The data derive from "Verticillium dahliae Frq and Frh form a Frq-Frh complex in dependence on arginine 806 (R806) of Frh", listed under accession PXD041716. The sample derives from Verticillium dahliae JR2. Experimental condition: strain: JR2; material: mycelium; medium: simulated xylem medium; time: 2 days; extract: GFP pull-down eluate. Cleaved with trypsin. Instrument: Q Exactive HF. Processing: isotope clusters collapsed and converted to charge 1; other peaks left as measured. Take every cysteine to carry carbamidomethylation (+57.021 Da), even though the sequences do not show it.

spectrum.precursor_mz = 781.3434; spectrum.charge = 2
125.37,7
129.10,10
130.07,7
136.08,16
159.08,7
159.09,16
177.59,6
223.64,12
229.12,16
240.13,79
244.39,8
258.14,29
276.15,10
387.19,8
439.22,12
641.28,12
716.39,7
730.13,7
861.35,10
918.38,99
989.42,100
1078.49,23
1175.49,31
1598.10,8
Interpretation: GTVEWAGGYSDYEK - 99%
Mods: none | Chemical formula: C70H96N16O25 | Calculated monoisotopic mass: 1560.6733 Da | Error: -0.6 ppm | Intensity explained: 84% | Cleavages seen: 9 of 13
Annotation: 129.10 -> y1-18; 136.08 -> imm Y; 159.08 -> b2; 159.09 -> imm W; 229.12 -> VE internal; 240.13 -> b3-18; 258.14 -> b3; 276.15 -> y2; 387.19 -> b4; 439.22 -> y3; 641.28 -> y5; 861.35 -> y7; 918.38 -> y8; 989.42 -> y9; 1175.49 -> y10